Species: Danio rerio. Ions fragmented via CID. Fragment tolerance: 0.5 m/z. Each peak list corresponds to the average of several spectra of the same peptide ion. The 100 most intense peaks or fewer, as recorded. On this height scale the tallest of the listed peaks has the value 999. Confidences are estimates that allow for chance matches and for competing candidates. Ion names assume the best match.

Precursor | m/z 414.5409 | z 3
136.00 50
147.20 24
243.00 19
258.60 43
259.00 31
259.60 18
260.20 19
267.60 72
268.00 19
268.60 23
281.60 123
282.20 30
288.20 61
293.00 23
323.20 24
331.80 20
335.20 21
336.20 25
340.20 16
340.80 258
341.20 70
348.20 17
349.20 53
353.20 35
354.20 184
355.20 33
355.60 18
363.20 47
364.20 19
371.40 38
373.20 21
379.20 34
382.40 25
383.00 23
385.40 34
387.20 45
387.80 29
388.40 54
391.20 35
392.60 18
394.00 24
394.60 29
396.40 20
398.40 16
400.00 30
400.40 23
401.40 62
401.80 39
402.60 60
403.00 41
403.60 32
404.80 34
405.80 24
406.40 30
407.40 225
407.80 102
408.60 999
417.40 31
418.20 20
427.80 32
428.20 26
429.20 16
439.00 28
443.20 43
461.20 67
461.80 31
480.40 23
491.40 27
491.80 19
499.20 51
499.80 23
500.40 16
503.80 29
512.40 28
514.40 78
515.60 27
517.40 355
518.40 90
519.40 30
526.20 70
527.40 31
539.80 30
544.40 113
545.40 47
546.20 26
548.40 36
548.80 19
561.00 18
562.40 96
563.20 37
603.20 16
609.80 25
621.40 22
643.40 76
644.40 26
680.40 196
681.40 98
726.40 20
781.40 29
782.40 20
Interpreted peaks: 147.20 -> y1 +K; 388.40 -> y3 +QL; 517.40 -> y4 +E; 680.40 -> y5 +Y; 340.80 -> y5^2+; 781.40 -> y6 +T; 461.20 -> b4; 562.40 -> b5 +T; 281.60 -> b5^2+; 544.40 -> b5-18; 354.20 -> b6-18^2+; 408.60 -> precursor-18^3+; 518.40 -> y4 isotope; 545.40 -> b5-18 isotope; 681.40 -> y5 isotope
Candidate: LESMTYEQLK (99%)
PTMs: none
Molecular formula: C54H88N12O19S
Calculated mass: 1240.6009 Da
Intensity explained: 48%
Backbone bonds with an ion: 5 of 9
Residues whose order the peaks leave open: L1-M4, Q8-L9